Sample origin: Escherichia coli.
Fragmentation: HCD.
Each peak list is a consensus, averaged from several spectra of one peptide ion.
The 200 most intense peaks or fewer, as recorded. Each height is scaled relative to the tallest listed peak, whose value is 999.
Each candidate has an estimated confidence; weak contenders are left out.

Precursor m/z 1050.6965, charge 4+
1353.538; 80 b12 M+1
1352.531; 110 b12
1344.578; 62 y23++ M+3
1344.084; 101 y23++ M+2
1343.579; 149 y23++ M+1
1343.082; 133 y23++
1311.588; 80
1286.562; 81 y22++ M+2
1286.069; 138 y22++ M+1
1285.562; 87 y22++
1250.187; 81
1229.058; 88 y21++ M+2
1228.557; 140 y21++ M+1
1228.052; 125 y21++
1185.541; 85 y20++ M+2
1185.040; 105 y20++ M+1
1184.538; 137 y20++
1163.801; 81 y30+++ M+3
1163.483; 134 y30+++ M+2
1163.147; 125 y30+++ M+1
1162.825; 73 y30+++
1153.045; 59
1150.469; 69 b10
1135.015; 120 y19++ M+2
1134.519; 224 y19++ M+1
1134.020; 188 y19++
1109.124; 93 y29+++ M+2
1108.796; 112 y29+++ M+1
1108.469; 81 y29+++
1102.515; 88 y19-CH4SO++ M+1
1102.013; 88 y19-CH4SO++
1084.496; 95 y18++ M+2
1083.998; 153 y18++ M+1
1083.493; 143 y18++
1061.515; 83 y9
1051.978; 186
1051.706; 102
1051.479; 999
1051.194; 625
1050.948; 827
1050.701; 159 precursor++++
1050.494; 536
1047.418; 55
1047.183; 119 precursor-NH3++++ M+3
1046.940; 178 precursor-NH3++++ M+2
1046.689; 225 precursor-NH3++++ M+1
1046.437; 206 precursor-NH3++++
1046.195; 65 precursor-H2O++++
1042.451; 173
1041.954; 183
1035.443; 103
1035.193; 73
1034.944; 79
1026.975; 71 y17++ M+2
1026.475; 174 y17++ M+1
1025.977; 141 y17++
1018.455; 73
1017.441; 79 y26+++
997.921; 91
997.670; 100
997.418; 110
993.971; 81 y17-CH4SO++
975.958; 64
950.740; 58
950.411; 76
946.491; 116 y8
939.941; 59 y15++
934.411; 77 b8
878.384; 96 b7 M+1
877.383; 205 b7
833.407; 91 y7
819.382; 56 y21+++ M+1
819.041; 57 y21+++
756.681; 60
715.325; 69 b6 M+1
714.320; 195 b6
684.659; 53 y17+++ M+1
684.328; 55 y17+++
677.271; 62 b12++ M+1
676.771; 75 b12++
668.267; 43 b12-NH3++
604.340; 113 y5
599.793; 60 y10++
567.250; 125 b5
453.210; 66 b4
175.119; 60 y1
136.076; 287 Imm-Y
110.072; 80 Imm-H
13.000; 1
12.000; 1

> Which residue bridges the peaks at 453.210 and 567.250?
The gap comes to 114.040. The residue that fits is asparagine (N), residue mass 114.043.

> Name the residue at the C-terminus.
R (arginine).

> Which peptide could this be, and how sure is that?
VDTHNFYGTDSDYDDSTTDTATM[+15.9949]RFEHDINDNTTIR [0.99]

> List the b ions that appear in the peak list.
b4, b5, b6, b7, b8, b10 and b12.

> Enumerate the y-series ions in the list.
y1, y5, y7, y8, y9, y10, y15, y17, y18, y19, y20, y21, y22, y23, y26, y29 and y30.

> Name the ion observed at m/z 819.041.
The peak at m/z 819.041 is y21+++: the last 21 residues (STTDTATMRFEHDINDNTTIR), charge 3+.